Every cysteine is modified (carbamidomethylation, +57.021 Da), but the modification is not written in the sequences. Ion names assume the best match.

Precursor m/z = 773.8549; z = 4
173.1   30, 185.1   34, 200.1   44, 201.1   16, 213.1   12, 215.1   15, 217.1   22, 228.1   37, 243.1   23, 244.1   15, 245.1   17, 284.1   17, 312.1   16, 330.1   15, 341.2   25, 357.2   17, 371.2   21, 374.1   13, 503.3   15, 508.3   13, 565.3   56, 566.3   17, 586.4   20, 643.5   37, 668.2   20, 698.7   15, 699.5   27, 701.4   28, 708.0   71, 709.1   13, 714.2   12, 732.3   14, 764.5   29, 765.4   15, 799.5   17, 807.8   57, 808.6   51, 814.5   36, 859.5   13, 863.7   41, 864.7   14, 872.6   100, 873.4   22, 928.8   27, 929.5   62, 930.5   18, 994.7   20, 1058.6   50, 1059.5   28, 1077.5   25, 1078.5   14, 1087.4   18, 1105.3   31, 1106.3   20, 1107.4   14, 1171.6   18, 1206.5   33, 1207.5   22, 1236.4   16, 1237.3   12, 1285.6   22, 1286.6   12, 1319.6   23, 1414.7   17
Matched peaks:
185.1  y1
284.1  y2
371.2  y3
508.3  y4
565.3  y5
701.4  y6
814.5  y7
929.5  y8
1058.6  y9
1171.6  y10
586.4  y10(2+)
1285.6  y11
643.5  y11(2+)
1414.7  y12
708.0  y12(2+)
764.5  y13(2+)
807.8  y14(2+)
872.6  y15(2+)
994.7  y17(2+)
173.1  b2
732.3  b7
1105.3  b10
1236.4  b11
714.2  b7-18
1087.4  b10-18
566.3  y5 M+1
930.5  y8 M+1
1059.5  y9 M+1
1106.3  b10 M+1
1237.3  b11 M+1
1286.6  y11 M+1
Proposed sequence: ATEDGEEDEEMIESIENLEDLK[Label:13C(6)15N(2)]GHSVR[Label:13C(6)15N(4)] - very high
Error: +0.3 ppm
Intensity explained: 57%
Bonds covered: 19 of 26
From protein: DNA replication licensing factor MCM2 (MCM2, P49736)
Neutral mass: 3091.390 Da

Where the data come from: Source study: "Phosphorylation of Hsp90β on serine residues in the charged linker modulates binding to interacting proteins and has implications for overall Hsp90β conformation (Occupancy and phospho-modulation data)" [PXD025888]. The sample was taken from Homo sapiens. Run on Orbitrap Fusion. Low-resolution MS/MS; allow 0.5 m/z on fragment masses.